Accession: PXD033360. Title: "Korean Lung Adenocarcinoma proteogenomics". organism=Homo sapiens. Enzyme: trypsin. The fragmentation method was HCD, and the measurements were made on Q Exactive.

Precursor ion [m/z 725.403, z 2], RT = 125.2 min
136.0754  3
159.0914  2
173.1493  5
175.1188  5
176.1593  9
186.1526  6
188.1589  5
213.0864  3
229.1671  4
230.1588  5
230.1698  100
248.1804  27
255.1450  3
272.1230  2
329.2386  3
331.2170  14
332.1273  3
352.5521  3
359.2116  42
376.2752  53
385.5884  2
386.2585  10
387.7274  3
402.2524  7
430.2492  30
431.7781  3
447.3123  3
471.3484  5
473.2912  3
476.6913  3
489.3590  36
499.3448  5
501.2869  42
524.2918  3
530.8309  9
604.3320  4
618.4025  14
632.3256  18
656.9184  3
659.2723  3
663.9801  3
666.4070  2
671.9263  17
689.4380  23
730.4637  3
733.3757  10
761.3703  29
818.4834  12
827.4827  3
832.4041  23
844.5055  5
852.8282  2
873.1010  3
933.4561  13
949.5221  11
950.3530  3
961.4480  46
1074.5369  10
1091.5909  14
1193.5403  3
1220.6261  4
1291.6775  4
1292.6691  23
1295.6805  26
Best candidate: (+229.16)-EAAMEAEIK(+229.16)
Estimated confidence: 99%
Modifications: a TMT 6/10/11-plex tag on the N-terminus and a TMT 6/10/11-plex tag on K9 | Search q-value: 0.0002 | From protein: Transcription elongation regulator 1 (TCERG1, O14776) | Protein positions: 641-649 | Observed mass: 1448.791 Da | Order not fixed by the main ion series: none
Explained peaks:
136.0754  3 "n/a"
159.0914  2 "n/a"
173.1493  5 "n/a"
175.1188  5 "n/a"
176.1593  9 "n/a"
186.1526  6 "n/a"
188.1589  5 "n/a"
213.0864  3 "n/a"
229.1671  4 "n/a"
230.1588  5 "n/a"
230.1698  100 "cleaved tag"
248.1804  27 "n/a"
255.1450  3 "n/a"
272.1230  2 "n/a"
329.2386  3 "n/a"
331.2170  14 "a1"
332.1273  3 "internal AME"
352.5521  3 "n/a"
359.2116  42 "b1"
376.2752  53 "y1"
385.5884  2 "n/a"
386.2585  10 "n/a"
387.7274  3 "n/a"
402.2524  7 "a2"
430.2492  30 "b2"
431.7781  3 "n/a"
447.3123  3 "n/a"
471.3484  5 "y2-H2O"
473.2912  3 "a3"
476.6913  3 "n/a"
489.3590  36 "y2"
499.3448  5 "n/a"
501.2869  42 "b3"
524.2918  3 "n/a"
530.8309  9 "n/a"
604.3320  4 "a4"
618.4025  14 "y3"
632.3256  18 "b4"
656.9184  3 "n/a"
659.2723  3 "n/a"
663.9801  3 "n/a"
666.4070  2 "n/a"
671.9263  17 "n/a"
689.4380  23 "y4"
730.4637  3 "n/a"
733.3757  10 "a5"
761.3703  29 "b5"
818.4834  12 "y5"
827.4827  3 "n/a"
832.4041  23 "b6"
844.5055  5 "n/a"
852.8282  2 "n/a"
873.1010  3 "n/a"
933.4561  13 "a7"
949.5221  11 "y6"
950.3530  3 "n/a"
961.4480  46 "b7"
1074.5369  10 "b8"
1091.5909  14 "y8"
1193.5403  3 "n/a"
1220.6261  4 "n/a"
1291.6775  4 "n/a"
1292.6691  23 "n/a"
1295.6805  26 "n/a"